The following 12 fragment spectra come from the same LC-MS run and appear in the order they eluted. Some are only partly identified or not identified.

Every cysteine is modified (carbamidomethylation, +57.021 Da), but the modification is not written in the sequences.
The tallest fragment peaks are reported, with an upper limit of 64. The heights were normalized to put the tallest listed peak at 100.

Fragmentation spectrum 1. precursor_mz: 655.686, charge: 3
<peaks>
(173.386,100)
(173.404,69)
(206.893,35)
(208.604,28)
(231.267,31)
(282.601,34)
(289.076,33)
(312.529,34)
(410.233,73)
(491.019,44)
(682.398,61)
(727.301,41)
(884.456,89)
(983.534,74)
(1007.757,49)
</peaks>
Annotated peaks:
mz,ion
884.456,y9
983.534,y10 +V
682.398,b6
410.233,b7^2 +H
Top candidate: RVNAQLHYVGGAPEVAQR, tentative, 60% or another sequence or form, tentative, 40%

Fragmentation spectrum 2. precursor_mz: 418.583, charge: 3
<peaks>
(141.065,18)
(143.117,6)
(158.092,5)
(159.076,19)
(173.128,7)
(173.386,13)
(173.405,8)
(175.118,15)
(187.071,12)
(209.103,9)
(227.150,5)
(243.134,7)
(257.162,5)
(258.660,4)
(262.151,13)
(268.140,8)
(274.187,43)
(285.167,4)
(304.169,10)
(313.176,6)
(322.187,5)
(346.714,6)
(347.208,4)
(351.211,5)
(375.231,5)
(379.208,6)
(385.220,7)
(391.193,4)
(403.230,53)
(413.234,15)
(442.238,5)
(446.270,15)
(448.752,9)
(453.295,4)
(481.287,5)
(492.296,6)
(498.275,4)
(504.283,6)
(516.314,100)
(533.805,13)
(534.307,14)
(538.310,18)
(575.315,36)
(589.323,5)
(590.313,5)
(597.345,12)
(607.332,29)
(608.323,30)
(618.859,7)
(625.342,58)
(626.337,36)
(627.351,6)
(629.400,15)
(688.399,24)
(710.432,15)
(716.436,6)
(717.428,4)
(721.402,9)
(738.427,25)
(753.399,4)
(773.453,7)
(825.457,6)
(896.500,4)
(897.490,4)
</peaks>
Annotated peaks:
mz,ion
175.118,y1 +R
274.187,y2 +V
403.230,y3 +E
516.314,y4 +L
258.660,y4^2
629.400,y5 +I
716.436,y6 +S
773.453,y7 +G
285.167,b2 +QR
481.287,b4 +PV
538.310,b5 +G
625.342,b6 +S
313.176,b6^2
738.427,b7 +I
158.092,y1-NH3
257.162,y2-NH3
385.220,y3-H2O
268.140,b2-NH3
607.332,b6-H2O
304.169,b6-H2O^2
721.402,b7-NH3
453.295,a4
597.345,a6
710.432,a7
243.134,internal-LE
Top candidate: QRPVGSILEVR, confident, 99%
Backbone bonds with an ion: 8 of 10
Protein match: 1,2-phenylacetyl-CoA epoxidase, subunit E (paaE, A0A0D8FXB6)
Taxon: Ferrimicrobium acidiphilum
Residues the ladder does not order: Q1-R2, P3-V4

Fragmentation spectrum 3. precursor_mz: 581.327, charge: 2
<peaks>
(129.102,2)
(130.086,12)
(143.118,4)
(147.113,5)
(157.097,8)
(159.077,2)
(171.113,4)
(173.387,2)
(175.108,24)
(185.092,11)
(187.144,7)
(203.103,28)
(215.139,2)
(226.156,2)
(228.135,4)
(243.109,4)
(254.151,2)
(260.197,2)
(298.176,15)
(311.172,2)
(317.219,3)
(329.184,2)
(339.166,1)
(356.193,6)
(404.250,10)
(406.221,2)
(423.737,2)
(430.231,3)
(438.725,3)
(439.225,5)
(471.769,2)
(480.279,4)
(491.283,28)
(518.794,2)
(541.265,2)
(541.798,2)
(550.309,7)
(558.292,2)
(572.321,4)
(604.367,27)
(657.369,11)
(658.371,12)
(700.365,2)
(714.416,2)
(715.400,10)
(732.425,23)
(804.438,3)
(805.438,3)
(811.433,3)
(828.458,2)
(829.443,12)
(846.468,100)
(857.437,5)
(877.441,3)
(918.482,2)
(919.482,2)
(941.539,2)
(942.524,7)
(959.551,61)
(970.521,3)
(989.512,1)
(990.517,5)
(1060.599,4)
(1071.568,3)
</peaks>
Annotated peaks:
mz,ion
846.468,y8
423.737,y8^2
959.551,y9 +I
480.279,y9^2
1060.599,y10 +T
203.103,b2 +TT
828.458,y8-H2O
829.443,y8-NH3
941.539,y9-H2O
942.524,y9-NH3
471.769,y9-NH3^2
185.092,b2-H2O
298.176,b3-H2O
175.108,a2
572.321,precursor-H2O^2
187.144,internal-TI-CO
215.139,internal-TI
Top candidate: TTIGSLLATER, fairly confident, 90%
Backbone bonds with an ion: 3 of 10
Protein match: Replication-associated recombination protein A (rarA, A0A0D8FQA4)
Taxon: Ferrimicrobium acidiphilum
Residues the ladder does not order: G4-R11
Likely also present: AVANFPISGQR, charge 2, m/z 580.31; its peaks: b2 171.113, b4 356.193, y6 657.369, y7 804.438, y8 918.482, y9 989.512

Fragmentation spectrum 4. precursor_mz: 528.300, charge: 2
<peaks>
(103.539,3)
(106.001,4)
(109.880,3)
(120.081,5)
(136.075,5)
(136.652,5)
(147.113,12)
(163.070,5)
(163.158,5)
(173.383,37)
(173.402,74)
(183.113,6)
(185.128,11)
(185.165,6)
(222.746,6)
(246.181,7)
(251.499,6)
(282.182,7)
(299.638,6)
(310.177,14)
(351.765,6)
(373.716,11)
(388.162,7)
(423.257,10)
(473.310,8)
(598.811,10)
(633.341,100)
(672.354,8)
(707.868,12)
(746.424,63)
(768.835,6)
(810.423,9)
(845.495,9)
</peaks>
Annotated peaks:
mz,ion
147.113,y1 +K
246.181,y2 +V
473.310,y4 +QV
633.341,y5 +C
746.424,y6 +I
373.716,y6^2
845.495,y7 +V
310.177,b3 +(-17.03)-QVV
423.257,b4 +I
810.423,b7 +CQV
183.113,a2
282.182,a3
Top candidate: (-17.03)-QVVICQVVK, confident, 99%
Backbone bonds with an ion: 6 of 8
Protein match: Ribonuclease G (rng, A0A0D8FY37)
Taxon: Ferrimicrobium acidiphilum
Residues the ladder does not order: Q1-V2, Q6-V7

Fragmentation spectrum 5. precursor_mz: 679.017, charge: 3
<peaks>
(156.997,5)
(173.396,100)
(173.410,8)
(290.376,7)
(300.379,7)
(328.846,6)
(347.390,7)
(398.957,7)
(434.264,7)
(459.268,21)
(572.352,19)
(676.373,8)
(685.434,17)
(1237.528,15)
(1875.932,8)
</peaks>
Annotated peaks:
mz,ion
459.268,y4
572.352,y5 +I
685.434,y6 +L
1237.528,b12
Top candidate: YGGTEITVDGEDLLILNGR, tentative, 60% or another sequence or form, tentative, 40%

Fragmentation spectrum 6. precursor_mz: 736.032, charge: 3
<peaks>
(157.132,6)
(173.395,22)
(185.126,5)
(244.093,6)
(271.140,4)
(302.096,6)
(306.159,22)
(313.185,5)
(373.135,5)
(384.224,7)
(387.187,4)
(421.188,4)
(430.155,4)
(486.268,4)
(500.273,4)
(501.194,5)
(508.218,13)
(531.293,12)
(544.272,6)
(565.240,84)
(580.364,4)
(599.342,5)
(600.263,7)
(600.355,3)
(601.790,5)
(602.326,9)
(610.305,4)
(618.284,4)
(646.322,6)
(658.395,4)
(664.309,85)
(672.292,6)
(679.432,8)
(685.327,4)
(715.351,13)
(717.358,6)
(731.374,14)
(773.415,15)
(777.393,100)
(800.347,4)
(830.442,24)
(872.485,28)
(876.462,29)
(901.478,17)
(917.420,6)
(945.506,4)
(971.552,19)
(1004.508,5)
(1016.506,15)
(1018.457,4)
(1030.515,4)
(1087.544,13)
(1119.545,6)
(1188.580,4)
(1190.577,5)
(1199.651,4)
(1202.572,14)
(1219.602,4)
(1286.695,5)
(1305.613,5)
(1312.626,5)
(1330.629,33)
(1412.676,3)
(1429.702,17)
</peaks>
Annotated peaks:
mz,ion
306.159,y2 +MR
421.188,y3 +D
508.218,y4 +S
565.240,y5 +G
664.309,y6 +V
777.393,y7 +I
876.462,y8 +V
1119.545,y10 +DQ
1190.577,y11 +A
1305.613,y12 +D
185.126,b2 +AI
313.185,b4 +GA
384.224,b5 +A
531.293,b6 +F
602.326,b7 +A
731.374,b8 +E
830.442,b9 +V
901.478,b10 +A
1016.506,b11 +D
1087.544,b12 +A
1202.572,b13 +D
1330.629,b14 +Q
1429.702,b15 +V
1312.626,b14-H2O
1412.676,b15-NH3
157.132,a2
244.093,internal-DQ
302.096,internal-DAD
373.135,internal-ADAD
430.155,internal-DADQ
Top candidate: AIGAAFAEVADADQVIVGSDMR, confident, 99%
Backbone bonds with an ion: 18 of 21
Protein match: Phosphomannomutase/phosphoglucomutase (algC, A0A0D8FVV0)
Taxon: Ferrimicrobium acidiphilum
Residues the ladder does not order: A1-I2, G3-A4, M21-R22
Likely also present: LASDLVVDAIIEGR, charge 2, m/z 735.91; its peaks: b4 387.187, b5 500.273, b6 599.342, y7 773.415, y8 872.485, y9 971.552, y12 1286.695

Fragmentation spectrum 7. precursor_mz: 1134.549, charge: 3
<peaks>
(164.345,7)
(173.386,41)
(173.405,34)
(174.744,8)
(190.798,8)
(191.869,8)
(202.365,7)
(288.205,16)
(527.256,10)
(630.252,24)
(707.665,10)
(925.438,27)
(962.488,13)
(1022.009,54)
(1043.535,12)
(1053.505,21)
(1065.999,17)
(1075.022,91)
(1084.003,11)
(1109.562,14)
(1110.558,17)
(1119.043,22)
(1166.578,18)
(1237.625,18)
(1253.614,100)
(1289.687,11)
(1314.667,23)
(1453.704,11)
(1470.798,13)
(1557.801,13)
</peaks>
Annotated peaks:
mz,ion
288.205,y2 +LR
962.488,y8
1109.562,y9 +F
1237.625,y10 +Q
1453.704,y12 +SE
1075.022,y18^2
630.252,b6
925.438,b9 +PVV
1053.505,b10 +Q
527.256,b10^2
1166.578,b11 +L
1253.614,b12 +S
1065.999,y18-H2O^2
1110.558,y9 M+1
Top candidate: ADDRGDPVVQLSPPLVCESEQFDEM(+15.99)VAILR, fairly confident, 90%
Backbone bonds with an ion: 10 of 29
Protein match: L-lysine--8-amino-7-oxononanoate transaminase (bioK1, A0A0D8FYE0)
Taxon: Ferrimicrobium acidiphilum
Residues the ladder does not order: A1-D6, P7-V9, P13-E18, S19-E20, D23-I28, L29-R30

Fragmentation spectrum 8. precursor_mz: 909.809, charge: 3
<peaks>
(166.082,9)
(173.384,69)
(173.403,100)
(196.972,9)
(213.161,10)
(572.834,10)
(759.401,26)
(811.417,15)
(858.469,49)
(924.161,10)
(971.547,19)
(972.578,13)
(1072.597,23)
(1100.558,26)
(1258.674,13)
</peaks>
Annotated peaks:
mz,ion
759.401,y6
858.469,y7 +V
971.547,y8 +L
1072.597,y9 +T
1258.674,y11 +DA
1100.558,y20^2
213.161,b2 +VL
811.417,b8
Top candidate: VLVSEPDAPLLDGYDATLVDNELIR, fairly confident, 90%
Backbone bonds with an ion: 8 of 24
Protein match: Putative metallo-hydrolase (FEAC_01170, A0A0D8FY33)
Taxon: Ferrimicrobium acidiphilum
Residues the ladder does not order: V1-L2, V3-E5, P6-A8, P9-Y14, D15-A16, D20-R25

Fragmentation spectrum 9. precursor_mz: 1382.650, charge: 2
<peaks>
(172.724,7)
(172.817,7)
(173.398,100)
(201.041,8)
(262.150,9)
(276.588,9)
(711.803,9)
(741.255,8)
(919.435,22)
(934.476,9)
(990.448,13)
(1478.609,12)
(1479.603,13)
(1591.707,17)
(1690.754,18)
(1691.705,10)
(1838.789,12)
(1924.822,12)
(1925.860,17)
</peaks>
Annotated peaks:
mz,ion
262.150,y2 +SR
919.435,y9
990.448,y10 +A
1478.609,y14
1591.707,y15 +I
1690.754,y16 +V
1924.822,y18 +SF
1479.603,y14 M+1
Top candidate: AVSGPTDVLSFVIEEDDAPFGGSPDSR, fairly confident, 90%
Backbone bonds with an ion: 7 of 26
Protein match: Endoribonuclease YbeY (ybeY, A0A0D8FUP2)
Taxon: Ferrimicrobium acidiphilum
Residues the ladder does not order: A1-L9, S10-F11, E14-D17, P19-D25, S26-R27

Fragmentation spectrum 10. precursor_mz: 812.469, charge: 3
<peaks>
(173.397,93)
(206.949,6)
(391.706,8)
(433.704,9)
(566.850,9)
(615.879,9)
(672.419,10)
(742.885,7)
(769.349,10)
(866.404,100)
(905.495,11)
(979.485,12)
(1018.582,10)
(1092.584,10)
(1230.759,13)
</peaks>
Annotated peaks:
mz,ion
769.349,y7
866.404,y8 +P
433.704,y8^2
979.485,y9 +I
1092.584,y10 +L
1230.759,b13
Top candidate: LLVPPGVSVPSLALLIPSAGSYER, tentative, 60% or another sequence or form, tentative, 40%

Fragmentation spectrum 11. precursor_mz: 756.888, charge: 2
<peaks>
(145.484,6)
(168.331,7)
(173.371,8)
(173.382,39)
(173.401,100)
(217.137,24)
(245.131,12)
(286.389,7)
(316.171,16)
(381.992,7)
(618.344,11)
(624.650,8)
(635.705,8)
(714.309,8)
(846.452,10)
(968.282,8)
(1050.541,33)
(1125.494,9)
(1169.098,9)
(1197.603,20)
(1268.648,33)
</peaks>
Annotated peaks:
mz,ion
618.344,y5
846.452,y7 +LD
1050.541,y9 +GF
1197.603,y10 +F
1268.648,y11 +A
245.131,b2 +MI
316.171,b3 +A
217.137,a2
Top candidate: MIAFGFLDSWLGR, fairly confident, 90%
Backbone bonds with an ion: 5 of 12
Protein match: Uncharacterized protein (FEAC_26820, A0A0D8FQN8)
Taxon: Ferrimicrobium acidiphilum
Residues the ladder does not order: M1-I2, G5-F6, L7-D8, S9-R13

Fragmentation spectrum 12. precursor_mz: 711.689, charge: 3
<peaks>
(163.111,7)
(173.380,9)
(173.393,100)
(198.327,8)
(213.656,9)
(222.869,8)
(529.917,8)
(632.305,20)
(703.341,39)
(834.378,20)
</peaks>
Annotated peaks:
mz,ion
632.305,y6
703.341,y7 +A
834.378,y8 +M
Top candidate: ATMSPVVAIMANLMAGSTPDR, tentative, 60% or another sequence or form, tentative, 40%

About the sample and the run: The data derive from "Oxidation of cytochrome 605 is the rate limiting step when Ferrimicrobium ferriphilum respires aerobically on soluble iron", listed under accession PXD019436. The sample comes from Ferrimicrobium acidiphilum DSM 19497. Conditions of this sample: run type: fraction series; strain: DSM 19497; material: cells; fraction: basic reverse phase fraction 09. The proteins had been digested by trypsin. Acquisition details: instrument Orbitrap Fusion, fragmentation HCD.